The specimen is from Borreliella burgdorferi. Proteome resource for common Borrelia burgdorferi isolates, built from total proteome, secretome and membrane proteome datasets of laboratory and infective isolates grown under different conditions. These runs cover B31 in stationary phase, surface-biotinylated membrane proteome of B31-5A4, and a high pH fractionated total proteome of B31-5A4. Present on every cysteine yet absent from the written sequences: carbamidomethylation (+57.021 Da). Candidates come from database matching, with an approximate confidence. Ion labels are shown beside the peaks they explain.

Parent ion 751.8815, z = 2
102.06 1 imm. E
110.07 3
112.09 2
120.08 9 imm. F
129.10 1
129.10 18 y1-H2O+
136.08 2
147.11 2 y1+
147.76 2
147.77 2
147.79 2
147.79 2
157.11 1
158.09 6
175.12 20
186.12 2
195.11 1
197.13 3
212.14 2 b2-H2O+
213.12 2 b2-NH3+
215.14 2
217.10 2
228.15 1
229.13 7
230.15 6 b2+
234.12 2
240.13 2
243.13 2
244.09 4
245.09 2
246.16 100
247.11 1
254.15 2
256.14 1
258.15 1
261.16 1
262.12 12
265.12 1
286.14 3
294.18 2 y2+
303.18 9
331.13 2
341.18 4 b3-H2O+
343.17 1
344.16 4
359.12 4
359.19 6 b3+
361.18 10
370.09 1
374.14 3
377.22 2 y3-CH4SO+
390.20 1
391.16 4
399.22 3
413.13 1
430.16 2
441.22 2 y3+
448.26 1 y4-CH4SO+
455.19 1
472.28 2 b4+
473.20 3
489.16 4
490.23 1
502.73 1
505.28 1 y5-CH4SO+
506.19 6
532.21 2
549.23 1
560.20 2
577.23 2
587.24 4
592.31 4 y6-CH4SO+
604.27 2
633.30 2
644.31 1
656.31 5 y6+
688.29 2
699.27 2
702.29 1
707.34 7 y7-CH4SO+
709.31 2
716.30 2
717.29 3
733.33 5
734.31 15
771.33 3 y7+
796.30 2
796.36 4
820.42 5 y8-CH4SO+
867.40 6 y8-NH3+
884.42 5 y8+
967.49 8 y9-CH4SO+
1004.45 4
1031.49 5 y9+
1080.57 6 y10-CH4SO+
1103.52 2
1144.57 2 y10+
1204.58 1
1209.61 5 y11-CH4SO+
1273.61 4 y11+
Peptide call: TKELFIDSGAM[Oxidation]FK
Reliability: firm
Alternatives: none close
Elemental formula: C68H107N15O21S; Cleavages seen: 9 of 12; Measured neutral mass: 1501.748 Da